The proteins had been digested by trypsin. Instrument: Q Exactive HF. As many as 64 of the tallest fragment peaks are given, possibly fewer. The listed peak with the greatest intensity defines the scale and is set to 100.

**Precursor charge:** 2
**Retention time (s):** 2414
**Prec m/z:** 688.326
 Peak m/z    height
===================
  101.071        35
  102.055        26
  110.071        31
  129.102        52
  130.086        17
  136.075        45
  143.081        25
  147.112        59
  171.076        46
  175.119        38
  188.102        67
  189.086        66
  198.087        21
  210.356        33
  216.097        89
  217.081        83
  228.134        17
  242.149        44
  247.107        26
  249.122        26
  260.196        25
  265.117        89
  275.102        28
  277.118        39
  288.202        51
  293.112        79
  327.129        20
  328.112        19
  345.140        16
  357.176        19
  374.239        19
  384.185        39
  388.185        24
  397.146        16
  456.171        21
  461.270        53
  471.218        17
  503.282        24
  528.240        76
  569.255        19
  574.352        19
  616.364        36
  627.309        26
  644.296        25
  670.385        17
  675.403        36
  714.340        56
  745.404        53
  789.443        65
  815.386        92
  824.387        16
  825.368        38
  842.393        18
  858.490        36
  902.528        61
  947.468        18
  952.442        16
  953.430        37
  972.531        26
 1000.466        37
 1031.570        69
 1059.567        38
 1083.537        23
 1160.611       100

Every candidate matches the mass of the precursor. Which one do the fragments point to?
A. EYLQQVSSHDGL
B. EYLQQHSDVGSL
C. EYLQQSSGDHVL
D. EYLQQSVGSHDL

Pick D, EYLQQSVGSHDL.

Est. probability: 99%
Fragment assignments: 384.185 [y3+], 471.218 [y4+], 528.240 [y5+], 627.309 [y6+], 714.340 [y7+], 842.393 [y8+], 1083.537 [y10+], 293.112 [b2+], 824.387 [y8-H2O+], 825.368 [y8-NH3+], 952.442 [y9-H2O+], 953.430 [y9-NH3+], 275.102 [b2-H2O+], 388.185 [b3-H2O+], 644.296 [b5-H2O+], 102.055 [a1+], 265.117 [a2+], 397.146 [int GSHD], 101.071 [imm Q], 110.071 [imm H], 136.075 [imm Y]